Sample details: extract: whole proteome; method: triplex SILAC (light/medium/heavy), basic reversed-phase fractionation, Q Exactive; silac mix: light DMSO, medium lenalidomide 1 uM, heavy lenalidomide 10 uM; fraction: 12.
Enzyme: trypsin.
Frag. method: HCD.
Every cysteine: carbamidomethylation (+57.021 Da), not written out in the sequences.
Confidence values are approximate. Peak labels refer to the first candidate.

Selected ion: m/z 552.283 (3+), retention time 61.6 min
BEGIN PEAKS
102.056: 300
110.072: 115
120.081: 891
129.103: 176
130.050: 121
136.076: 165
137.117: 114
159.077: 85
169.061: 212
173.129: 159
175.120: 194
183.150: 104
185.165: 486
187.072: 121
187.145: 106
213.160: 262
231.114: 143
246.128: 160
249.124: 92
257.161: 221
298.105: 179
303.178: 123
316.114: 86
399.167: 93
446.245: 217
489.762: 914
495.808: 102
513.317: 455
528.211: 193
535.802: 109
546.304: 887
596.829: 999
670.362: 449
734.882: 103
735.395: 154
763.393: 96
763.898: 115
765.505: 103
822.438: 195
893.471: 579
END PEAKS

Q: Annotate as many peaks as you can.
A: a1 at 102.056, imm F at 120.081, a2 at 159.077, b2-H2O at 169.061, y1 at 175.120, b2 at 187.072, int(FT-H2O) at 231.114, int(FT) at 249.124, b3-H2O at 298.105, b3 at 316.114, y8++ at 446.245, y9++ at 489.762, y10++ at 546.304, y11++ at 596.829, y12++ at 670.362, y13++ at 734.882, y14++ at 763.393, y14++ isotope at 763.898

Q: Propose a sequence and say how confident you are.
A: {"EGEFTLSAMTSGIRR": "high"}

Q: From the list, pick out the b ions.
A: b2 and b3.

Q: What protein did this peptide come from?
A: Myosin phosphatase Rho-interacting protein (MPRIP, Q6WCQ1), residues 458 to 472.

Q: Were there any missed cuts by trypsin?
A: 1, located after R14.

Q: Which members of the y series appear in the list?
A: y1, y8, y9, y10, y11, y12, y13 and y14.